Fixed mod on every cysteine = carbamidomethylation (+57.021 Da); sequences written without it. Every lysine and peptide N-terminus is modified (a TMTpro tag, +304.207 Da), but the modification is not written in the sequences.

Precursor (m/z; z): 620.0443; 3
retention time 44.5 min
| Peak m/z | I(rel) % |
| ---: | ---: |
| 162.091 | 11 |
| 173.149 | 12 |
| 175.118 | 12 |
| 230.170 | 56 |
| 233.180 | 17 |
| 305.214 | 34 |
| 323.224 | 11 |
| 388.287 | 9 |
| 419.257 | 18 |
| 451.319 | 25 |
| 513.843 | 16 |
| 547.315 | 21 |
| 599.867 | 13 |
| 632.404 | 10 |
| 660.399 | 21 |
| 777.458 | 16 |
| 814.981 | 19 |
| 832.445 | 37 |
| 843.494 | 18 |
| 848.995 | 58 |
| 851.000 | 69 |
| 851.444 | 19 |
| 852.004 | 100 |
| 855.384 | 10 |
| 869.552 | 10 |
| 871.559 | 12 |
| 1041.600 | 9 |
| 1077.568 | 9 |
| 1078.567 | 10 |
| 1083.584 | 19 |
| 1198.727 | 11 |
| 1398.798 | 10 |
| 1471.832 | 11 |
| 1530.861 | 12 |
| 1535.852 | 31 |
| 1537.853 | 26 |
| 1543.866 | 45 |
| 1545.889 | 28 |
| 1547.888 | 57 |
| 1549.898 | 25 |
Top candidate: NQIGDKE[+14.0157]K (confidence 90%)
Chemical formula: C63[13C]21H143N15[15N]6O24
Precursor mass error: -1.7 ppm
Protein match: Endoplasmic reticulum chaperone BiP (HSPA5, P11021)
Precursor neutral mass: 1857.111 Da
Marked peaks:
451.319 y1
513.843 y3 2+
1198.727 y5
599.867 y5 2+
419.257 b1
547.315 b2
660.399 b3
832.445 b5
632.404 a3
305.214 cleaved tag

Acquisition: The origin of the sample is Homo sapiens. Protease used: trypsin. Mass spectrometer Orbitrap Exploris 480, fragmentation HCD.